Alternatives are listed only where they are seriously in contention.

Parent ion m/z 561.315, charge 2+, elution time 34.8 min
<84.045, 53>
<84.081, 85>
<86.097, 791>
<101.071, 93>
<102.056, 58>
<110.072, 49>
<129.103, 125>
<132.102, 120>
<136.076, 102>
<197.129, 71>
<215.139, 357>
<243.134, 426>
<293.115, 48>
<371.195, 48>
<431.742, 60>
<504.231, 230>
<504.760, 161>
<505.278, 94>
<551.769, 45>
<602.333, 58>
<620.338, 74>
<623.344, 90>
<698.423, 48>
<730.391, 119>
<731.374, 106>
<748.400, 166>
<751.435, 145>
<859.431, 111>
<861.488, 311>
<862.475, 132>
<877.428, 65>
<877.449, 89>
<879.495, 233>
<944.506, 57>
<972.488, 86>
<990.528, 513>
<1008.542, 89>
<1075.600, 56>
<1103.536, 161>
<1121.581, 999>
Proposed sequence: IEQKKAYEI 99%
Modified residues: none; Theoretical neutral mass: 1120.6128 Da; Matched intensity: 57%; Bonds covered: 7 of 8; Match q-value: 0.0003; Taxon: Homo sapiens; Measured neutral mass: 1120.615 Da; Stretches of unproven order: K5-A6
Annotated peaks:
<84.045, 53> immonium E-H2O
<84.081, 85> immonium K-NH3
<86.097, 791> immonium L/I
<101.071, 93> immonium Q
<102.056, 58> immonium E
<110.072, 49> ?
<129.103, 125> ?
<132.102, 120> y1
<136.076, 102> immonium Y
<197.129, 71> ?
<215.139, 357> a2
<243.134, 426> b2
<293.115, 48> internal YE
<371.195, 48> b3
<431.742, 60> y7-NH3 2+
<504.231, 230> ?
<504.760, 161> ?
<505.278, 94> ?
<551.769, 45> ?
<602.333, 58> ?
<620.338, 74> ?
<623.344, 90> y5
<698.423, 48> b6
<730.391, 119> ?
<731.374, 106> ?
<748.400, 166> ?
<751.435, 145> y6
<859.431, 111> ?
<861.488, 311> b7
<862.475, 132> y7-NH3
<877.428, 65> ?
<877.449, 89> ?
<879.495, 233> y7
<944.506, 57> ?
<972.488, 86> ?
<990.528, 513> b8
<1008.542, 89> y8
<1075.600, 56> ?
<1103.536, 161> ?
<1121.581, 999> ?

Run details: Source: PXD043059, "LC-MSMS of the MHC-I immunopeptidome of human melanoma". The biological source of the sample is Homo sapiens. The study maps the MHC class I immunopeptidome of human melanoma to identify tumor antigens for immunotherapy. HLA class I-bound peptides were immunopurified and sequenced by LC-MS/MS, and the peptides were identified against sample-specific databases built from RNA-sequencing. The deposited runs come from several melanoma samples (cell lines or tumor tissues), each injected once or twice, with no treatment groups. Experimental condition: extract: MHC class I immunoprecipitated peptides. No enzymatic digestion preceded the measurement of these peptides. Instrument of acquisition: orbitrap.